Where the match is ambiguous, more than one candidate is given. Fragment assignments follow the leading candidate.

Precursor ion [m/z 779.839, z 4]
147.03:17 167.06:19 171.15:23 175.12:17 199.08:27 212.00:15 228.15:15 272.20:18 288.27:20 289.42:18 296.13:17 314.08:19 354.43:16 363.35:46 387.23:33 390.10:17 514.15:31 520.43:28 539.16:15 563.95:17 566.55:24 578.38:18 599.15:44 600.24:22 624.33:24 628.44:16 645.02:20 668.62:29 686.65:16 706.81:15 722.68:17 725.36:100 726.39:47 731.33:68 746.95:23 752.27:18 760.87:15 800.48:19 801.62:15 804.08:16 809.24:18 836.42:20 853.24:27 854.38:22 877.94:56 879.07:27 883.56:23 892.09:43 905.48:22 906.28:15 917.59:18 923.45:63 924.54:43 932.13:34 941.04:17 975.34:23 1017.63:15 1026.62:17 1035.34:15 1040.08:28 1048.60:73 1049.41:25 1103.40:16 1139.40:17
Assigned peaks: {"175.12": "y1 +R", "288.27": "y2 +L", "514.15": "y4 +PE", "628.44": "y5 +N", "725.36": "y6 +P", "363.35": "y6++", "923.45": "y8 +PT", "1139.40": "y10 +SE", "272.20": "b2 +DR", "387.23": "b3 +D", "599.15": "b5 +PD", "941.04": "b15++", "905.48": "y8-H2O", "731.33": "b12-H3PO4++", "892.09": "b15-H3PO4++", "1048.60": "b18-H3PO4++", "600.24": "b5 13C", "726.39": "y6 13C", "924.54": "y8 13C"}
What it could be:
1. DRDPDHS[Phospho]QDREQSSFPSEPTPNPELR 55%
2. DRDPDHSQDREQS[Phospho]SFPSEPTPNPELR 25%
3. DRDPDHSQDREQSS[Phospho]FPSEPTPNPELR 15%
Too few site-determining ions to place the modification firmly.
Source protein: Cdc42 effector protein 1 (Cdc42ep1, Q91W92); Measured neutral mass: 3115.327 Da

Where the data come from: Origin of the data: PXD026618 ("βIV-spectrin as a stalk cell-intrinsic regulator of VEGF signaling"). The sample under study is from Mus musculus. Experimental condition: material: endothelial cells; extract: phosphopeptide enrichment, Fe-NTA. Data acquired on Orbitrap Fusion Lumos. Fragment tolerance: 0.5 m/z.